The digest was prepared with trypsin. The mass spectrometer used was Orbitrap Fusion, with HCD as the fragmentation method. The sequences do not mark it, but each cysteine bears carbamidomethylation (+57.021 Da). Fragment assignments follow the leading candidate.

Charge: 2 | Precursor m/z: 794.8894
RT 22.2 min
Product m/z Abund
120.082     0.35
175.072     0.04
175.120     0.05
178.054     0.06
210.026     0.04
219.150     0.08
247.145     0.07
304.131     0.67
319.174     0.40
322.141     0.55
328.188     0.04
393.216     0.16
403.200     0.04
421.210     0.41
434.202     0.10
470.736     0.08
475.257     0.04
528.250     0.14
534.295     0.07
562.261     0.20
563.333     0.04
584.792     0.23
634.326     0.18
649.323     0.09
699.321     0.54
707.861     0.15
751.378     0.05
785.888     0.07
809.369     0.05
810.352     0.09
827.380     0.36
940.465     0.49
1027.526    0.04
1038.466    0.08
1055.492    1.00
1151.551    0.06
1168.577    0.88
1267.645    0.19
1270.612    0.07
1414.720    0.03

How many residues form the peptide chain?
Peptide length = 14 residues.

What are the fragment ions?
y(1) = 175.120, y(3) = 319.174, y(4) = 434.202, y(5) = 562.261, y(6) = 699.321, y(7) = 827.380, y(8) = 940.465, y(8)^2 = 470.736, y(9) = 1055.492, y(9)^2 = 528.250, y(10) = 1168.577, y(10)^2 = 584.792, y(11) = 1267.645, y(11)^2 = 634.326, y(12) = 1414.720, y(12)^2 = 707.861, y(13)^2 = 751.378, b(2) = 175.072, b(3) = 322.141, b(4) = 421.210, b(5) = 534.295, b(6) = 649.323, b(9) = 1027.526, b(11) = 1270.612, y(7)-18 = 809.369, y(7)-17 = 810.352, y(9)-17 = 1038.466, y(10)-17 = 1151.551, b(3)-18 = 304.131, b(4)-18 = 403.200, a(4) = 393.216, p-18^2 = 785.888, internal FV-28 = 219.150, internal FV = 247.145, internal VID = 328.188, internal FVID = 475.257, imm. F = 120.082

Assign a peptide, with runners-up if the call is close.
SSFVIDLQHQDGSR - almost certain, 99%